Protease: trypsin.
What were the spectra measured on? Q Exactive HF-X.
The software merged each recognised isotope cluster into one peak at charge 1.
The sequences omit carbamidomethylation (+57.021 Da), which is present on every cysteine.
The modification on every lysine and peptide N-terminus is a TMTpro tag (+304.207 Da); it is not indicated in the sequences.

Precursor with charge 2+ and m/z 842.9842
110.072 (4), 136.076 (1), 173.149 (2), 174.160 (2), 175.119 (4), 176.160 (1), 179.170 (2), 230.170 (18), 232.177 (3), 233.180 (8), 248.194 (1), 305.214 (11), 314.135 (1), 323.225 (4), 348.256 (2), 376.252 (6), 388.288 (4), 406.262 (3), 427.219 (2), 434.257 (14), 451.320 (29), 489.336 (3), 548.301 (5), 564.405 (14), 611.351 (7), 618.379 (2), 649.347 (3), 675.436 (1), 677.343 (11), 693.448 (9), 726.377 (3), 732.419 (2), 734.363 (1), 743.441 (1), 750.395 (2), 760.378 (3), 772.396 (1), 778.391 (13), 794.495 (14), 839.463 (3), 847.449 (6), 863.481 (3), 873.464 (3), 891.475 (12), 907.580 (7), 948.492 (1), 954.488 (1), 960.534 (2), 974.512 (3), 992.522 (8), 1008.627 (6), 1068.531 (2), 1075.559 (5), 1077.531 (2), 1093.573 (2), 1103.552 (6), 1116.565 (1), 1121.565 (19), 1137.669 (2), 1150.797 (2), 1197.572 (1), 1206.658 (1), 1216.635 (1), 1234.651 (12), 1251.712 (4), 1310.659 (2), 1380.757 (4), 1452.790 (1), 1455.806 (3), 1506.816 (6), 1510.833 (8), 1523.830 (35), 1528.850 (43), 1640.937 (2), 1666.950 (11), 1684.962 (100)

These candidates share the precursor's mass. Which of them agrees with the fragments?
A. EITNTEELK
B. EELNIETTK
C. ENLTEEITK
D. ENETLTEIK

Which one? D, ENETLTEIK. Counting the matched b and y ions gives 9 for A, 4 for B, 8 for C and 16 for D.

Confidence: confident
Peak annotations: 305.214: whole tag, 406.262: a1, 434.257: b1, 451.320: y1, 548.301: b2, 564.405: y2, 649.347: a3, 675.436: y3-H2O, 677.343: b3, 693.448: y3, 750.395: a4, 760.378: b4-H2O, 778.391: b4, 794.495: y4, 863.481: a5, 873.464: b5-H2O, 891.475: b5, 907.580: y5, 974.512: b6-H2O, 992.522: b6, 1008.627: y6, 1093.573: a7, 1103.552: b7-H2O, 1121.565: b7, 1137.669: y7, 1206.658: a8, 1216.635: b8-H2O, 1234.651: b8, 1251.712: y8, 1684.962: parent